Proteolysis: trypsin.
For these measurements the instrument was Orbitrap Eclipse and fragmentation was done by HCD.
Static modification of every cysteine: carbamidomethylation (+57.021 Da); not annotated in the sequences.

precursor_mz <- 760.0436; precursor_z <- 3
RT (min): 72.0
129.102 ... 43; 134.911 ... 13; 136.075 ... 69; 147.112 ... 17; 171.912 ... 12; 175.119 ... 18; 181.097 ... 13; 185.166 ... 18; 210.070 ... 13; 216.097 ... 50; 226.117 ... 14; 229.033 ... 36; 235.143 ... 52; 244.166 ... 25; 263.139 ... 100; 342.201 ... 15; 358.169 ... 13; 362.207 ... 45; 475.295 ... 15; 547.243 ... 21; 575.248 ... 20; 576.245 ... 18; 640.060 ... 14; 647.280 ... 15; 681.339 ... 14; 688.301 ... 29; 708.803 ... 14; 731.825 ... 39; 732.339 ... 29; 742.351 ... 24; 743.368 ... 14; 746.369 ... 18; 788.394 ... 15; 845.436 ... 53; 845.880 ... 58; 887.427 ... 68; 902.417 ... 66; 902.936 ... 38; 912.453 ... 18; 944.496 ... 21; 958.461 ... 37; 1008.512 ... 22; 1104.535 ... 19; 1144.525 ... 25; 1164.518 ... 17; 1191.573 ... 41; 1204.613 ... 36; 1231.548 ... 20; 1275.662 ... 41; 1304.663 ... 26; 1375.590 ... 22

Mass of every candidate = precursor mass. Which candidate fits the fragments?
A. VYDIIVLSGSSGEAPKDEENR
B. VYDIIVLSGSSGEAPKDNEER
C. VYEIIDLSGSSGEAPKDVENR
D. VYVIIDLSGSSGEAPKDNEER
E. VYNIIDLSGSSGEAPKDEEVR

(D)

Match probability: 99%
Explained peaks: 263.139 is b2; 136.075 is imm(Y); 887.427 is y7; 902.417 is y17 2+; 845.880 is y16 2+; 235.143 is a2; 362.207 is b3; 731.825 is y14 2+; 958.461 is y8; 688.301 is y13 2+; 1144.525 is y10; 1375.590 is y13; 1008.512 is y19 2+; 547.243 is y4; 1231.548 is y11; 175.119 is y1; 342.201 is internal-IID; 475.295 is b4; 358.169 is internal-KDN
Probable second peptide in the scan: SQLSCVVVDDIER, 2+, precursor 760.37. Ions: 216.097 is b2; 576.245 is b5; 746.369 is y6; 845.436 is y7; 1104.535 is y9; 1191.573 is y10